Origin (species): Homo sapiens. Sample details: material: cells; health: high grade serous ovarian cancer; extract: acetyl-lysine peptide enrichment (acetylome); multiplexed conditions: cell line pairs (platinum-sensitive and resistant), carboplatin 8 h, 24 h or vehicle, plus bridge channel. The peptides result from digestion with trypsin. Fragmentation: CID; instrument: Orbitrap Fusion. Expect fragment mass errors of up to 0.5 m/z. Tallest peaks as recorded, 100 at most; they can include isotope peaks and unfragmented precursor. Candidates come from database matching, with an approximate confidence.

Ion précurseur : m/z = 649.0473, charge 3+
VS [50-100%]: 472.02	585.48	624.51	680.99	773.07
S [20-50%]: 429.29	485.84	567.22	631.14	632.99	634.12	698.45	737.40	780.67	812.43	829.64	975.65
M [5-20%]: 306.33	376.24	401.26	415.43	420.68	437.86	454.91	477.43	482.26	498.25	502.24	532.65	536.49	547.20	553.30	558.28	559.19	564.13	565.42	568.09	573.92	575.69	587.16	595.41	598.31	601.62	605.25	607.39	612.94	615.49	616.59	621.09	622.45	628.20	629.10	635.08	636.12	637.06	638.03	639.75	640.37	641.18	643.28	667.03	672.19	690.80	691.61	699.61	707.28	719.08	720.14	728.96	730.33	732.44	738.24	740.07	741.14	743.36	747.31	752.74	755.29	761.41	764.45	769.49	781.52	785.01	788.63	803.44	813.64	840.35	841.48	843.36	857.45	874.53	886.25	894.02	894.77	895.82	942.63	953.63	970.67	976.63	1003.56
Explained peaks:
401.26: y3
429.29: b5^2
472.02: y4
485.84: b6^2
498.25: b2-NH3
567.22: b7^2
585.48: y5
624.51: b8^2
643.28: precursor-H2O^3
680.99: b9^2
698.45: y6
699.61: y6 iso1
737.40: b10^2
743.36: b4
773.07: b11^2
780.67: y13^2
812.43: y7
829.64: b12^2
840.35: b5-NH3
841.48: b5-NH3 iso1
857.45: b5
886.25: b13^2
970.67: b6
975.65: y8
976.63: y8 iso1
Leading candidate: (tmt)-REPMNIYNLIAIIR (confidence 99%)
Molecular formula: C85[13C]4H150N23[15N]O22S
Calculated mass: 1944.1182 Da
From protein: Protein bicaudal D homolog 2 (BICD2, Q8TD16)
Residues: 622-635
Neutral mass: 1944.120 Da
Order not fixed by the main ion series: E2-M4